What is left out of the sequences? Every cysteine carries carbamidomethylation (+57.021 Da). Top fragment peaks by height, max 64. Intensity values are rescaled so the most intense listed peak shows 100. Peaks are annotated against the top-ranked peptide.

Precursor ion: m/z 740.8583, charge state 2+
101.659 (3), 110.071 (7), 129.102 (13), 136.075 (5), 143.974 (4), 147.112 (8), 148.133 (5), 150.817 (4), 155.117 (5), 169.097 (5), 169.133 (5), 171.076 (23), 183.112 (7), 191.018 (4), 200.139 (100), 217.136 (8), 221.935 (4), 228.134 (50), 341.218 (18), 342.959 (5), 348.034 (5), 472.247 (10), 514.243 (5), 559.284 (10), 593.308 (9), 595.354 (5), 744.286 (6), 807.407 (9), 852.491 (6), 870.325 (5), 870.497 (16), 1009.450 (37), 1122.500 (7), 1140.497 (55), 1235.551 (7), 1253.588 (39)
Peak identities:
y1 +K: 147.112
y4 +HST: 472.247
y7 +TFS: 807.407
y10 +MSD: 1140.497
y11 +I: 1253.588
b2 +NI: 228.134
b3 +I: 341.218
b5 +MS: 559.284
b9: 1009.450
y1-18: 129.102
y10-18: 1122.500
y11-18: 1235.551
a2: 200.139
immonium H: 110.071
ID: NIIMSDTFSHSTK
Reliability: 99%
Elemental formula: C63H101N17O22S; Theoretical neutral mass: 1479.7028 Da; Error: -0.5 ppm; Share of listed intensity explained: 72%; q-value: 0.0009; Measured neutral mass: 1479.702 Da; Residues whose order the peaks leave open: N1-I2, M4-S5, T7-S9, H10-T12

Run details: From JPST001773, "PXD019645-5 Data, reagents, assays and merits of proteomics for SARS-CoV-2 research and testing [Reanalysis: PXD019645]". Digest: trypsin. Which instrument? Orbitrap Fusion Lumos.